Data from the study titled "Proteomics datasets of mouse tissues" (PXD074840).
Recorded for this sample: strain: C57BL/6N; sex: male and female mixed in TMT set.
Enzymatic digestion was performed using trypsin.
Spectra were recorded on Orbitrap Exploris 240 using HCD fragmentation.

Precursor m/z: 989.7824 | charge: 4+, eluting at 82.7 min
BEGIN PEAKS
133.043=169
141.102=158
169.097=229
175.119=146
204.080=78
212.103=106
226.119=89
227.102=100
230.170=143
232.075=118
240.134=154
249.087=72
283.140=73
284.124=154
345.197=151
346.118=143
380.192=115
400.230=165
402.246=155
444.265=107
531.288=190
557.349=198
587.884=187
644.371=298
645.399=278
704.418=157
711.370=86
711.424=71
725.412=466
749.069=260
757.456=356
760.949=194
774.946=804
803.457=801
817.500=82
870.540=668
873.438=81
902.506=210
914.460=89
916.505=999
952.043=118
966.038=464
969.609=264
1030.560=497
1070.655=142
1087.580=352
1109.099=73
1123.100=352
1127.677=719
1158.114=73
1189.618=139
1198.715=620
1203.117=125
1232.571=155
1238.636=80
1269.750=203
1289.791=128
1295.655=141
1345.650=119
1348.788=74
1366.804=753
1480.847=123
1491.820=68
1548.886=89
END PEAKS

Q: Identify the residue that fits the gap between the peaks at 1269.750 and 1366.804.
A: The interval measures 97.054 and matches proline (P), residue mass 97.053.

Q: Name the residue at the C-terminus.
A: R (arginine).

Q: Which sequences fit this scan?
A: [TMT6plex]-DVLFLK[TMT6plex]DC[Carbamidomethyl]VGPEVENAC[Carbamidomethyl]ANPAAGTVILLENLR [0.99]

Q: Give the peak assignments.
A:
b12²⁺	916.505
b9²⁺	774.946
b10²⁺	803.457
y13	1366.804
y10	1127.677
y7	870.540
y11	1198.715
b14²⁺	1030.560
b8²⁺	725.412
b13²⁺	966.038
y6	757.456
b15²⁺	1087.580
b16²⁺	1123.100
y5	644.371
b7²⁺	645.399
y8	969.609
int. PA	169.097
y12	1269.750
b3	557.349
y4	531.288
b6²⁺	587.884
immonium C(cam)	133.043
int. PA-CO	141.102
b4	704.418
y3	402.246
int. PAA	240.134
int. GPE	284.124
b1	345.197
y1	175.119
int. NAC[Carbamidomethyl]	346.118
intact tag	230.170
y9	1070.655
b19²⁺	1295.655
b7	1289.791
b17²⁺	1203.117
y14	1480.847
int. AC[Carbamidomethyl]	232.075
b2	444.265
int. NP	212.103
int. PE	227.102
b9	1548.886
b5	817.500
b18²⁺	1238.636
int. AC[Carbamidomethyl]-CO	204.080
y13-H2O	1348.788
int. ANP	283.140